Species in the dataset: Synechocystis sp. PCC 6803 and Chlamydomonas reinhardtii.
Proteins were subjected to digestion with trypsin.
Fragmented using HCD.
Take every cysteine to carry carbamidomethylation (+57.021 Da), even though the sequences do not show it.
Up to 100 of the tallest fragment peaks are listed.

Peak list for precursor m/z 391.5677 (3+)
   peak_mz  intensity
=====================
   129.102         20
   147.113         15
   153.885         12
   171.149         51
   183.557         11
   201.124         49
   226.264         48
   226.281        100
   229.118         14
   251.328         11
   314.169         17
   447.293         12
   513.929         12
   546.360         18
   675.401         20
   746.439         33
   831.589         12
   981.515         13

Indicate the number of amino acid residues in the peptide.
The peptide has 11 residues.

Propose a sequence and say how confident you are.
* VVDLAEVTAKK (confidence 0.99)

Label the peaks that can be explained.
y1 at 147.113, y4 at 447.293, y5 at 546.360, y6 at 675.401, y7 at 746.439, b3 at 314.169, y1-H2O at 129.102, a2 at 171.149

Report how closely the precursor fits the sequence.
With a calculated m/z of 391.5677, the error comes to 0.0 ppm.

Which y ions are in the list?
y1, y4, y5, y6 and y7.